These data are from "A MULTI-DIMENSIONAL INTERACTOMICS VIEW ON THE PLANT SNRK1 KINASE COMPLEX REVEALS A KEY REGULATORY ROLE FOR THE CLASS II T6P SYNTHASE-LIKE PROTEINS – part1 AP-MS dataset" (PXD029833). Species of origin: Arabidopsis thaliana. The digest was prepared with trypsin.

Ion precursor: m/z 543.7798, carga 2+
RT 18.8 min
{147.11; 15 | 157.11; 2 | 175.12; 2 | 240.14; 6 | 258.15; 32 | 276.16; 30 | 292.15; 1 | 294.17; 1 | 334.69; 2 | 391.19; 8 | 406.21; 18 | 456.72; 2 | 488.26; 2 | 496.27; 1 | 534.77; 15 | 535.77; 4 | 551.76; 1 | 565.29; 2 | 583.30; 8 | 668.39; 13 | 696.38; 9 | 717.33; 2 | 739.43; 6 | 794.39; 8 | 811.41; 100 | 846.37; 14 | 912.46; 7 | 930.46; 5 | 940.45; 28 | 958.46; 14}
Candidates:
  RHTTSIDEK - very strong
Molecular formula: C44H75N15O17
Monoisotopic mass: 1085.5465 Da
Precursor error: -1.4 ppm
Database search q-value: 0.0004
Neutral mass: 1085.545 Da
Fragment assignments: 811.41 -> b7; 258.15 -> y2-H2O; 276.16 -> y2; 940.45 -> b8; 406.21 -> b7 2+; 534.77 -> precursor-H2O 2+; 147.11 -> y1; 668.39 -> a6; 696.38 -> b6; 583.30 -> b5; 794.39 -> b7-NH3; 391.19 -> y3; 912.46 -> a8; 930.46 -> y8; 456.72 -> y8-H2O 2+; 565.29 -> b5-H2O; 294.17 -> b2; 496.27 -> b4; 292.15 -> b5 2+